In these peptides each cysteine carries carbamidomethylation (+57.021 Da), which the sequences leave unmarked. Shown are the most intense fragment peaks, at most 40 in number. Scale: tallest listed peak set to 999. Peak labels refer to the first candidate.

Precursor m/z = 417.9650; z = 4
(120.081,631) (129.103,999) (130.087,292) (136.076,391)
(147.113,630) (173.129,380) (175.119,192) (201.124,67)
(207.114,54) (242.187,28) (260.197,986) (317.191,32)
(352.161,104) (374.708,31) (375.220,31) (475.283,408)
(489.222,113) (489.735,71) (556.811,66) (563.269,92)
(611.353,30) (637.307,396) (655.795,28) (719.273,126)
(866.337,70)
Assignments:
y1: 147.11
y2: 260.20
y3: 375.22
y5: 611.35
y6++: 374.71
y8++: 489.74
y9++: 563.27
y1-H2O: 129.10
y1-NH3: 130.09
y2-H2O: 242.19
int. HVD: 352.16
int. DHHV: 489.22
Imm-F: 120.08
Candidate sequences:
#1 VKQTSFDDHHVDIK	confident, 99%
Modifications: none | Monoisotopic mass: 1667.8267 Da | Share of listed intensity explained: 65% | Protein match: Acetyl-coenzyme A synthetase 1 (acsA1, Q88EH6) | Observed mass: 1667.831 Da

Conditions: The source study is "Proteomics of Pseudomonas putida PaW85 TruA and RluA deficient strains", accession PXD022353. Sampled organism(s): Pseudomonas putida KT2440. Sample details: strain: PaW85 (KT2440 isogenic); material: whole cells; genotype: wild type; medium: M9 glucose + casamino acids; time: mid-log phase. Proteins were subjected to digestion with trypsin. For these measurements the instrument was LTQ Orbitrap XL.